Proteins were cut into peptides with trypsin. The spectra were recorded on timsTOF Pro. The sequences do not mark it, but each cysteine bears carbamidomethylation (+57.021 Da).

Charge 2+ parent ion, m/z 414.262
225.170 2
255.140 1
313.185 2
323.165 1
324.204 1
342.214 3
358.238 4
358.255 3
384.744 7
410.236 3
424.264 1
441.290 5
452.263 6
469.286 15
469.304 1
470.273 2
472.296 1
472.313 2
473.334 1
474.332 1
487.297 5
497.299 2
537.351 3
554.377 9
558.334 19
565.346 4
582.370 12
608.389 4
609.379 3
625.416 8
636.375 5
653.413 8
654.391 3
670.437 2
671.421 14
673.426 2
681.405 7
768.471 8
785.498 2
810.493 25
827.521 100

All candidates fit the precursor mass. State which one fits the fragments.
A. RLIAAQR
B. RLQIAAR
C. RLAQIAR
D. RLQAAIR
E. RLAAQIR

Option: C; peptide: RLAQIAR. Matches among the b and y ions: 3 for A, 4 for B, 6 for C, 4 for D and 4 for E.

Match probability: 99%
Labelled peaks: int. LAQ at 313.185, b3-NH3 at 324.204, y3-NH3 at 342.214, a4 at 441.290, b4-NH3 at 452.263, b4 at 469.286, y4-NH3 at 470.273, y4 at 487.297, a5 at 554.377, y5 at 558.334, b5-NH3 at 565.346, b5 at 582.370, a6 at 625.416, b6-NH3 at 636.375, b6 at 653.413, y6-NH3 at 654.391, y6 at 671.421, precursor at 827.521